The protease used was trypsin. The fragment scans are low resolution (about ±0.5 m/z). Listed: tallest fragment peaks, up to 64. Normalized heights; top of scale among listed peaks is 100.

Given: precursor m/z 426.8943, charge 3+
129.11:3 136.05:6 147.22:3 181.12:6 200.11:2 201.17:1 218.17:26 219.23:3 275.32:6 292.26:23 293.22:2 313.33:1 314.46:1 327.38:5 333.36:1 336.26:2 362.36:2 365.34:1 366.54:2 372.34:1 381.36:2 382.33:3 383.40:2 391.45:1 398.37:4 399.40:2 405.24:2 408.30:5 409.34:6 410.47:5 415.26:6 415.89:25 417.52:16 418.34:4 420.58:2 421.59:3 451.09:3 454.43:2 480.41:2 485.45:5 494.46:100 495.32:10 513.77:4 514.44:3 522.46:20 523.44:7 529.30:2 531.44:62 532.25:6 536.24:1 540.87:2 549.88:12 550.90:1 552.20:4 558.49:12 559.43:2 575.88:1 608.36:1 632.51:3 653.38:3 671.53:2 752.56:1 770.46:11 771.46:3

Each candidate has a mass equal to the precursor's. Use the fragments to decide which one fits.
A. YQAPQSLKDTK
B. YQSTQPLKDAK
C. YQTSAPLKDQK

The answer is B. Matching b and y ions: 5 for A, 12 for B and 7 for C.

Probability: 99%
Interpreted peaks: y(1)-H2O at 129.11; y(1) at 147.22; y(2)-H2O at 200.11; y(2) at 218.17; b(2) at 292.26; y(9)(2+) at 494.46; b(9)-H2O(2+) at 522.46; b(9)(2+) at 531.44; y(10)(2+) at 558.49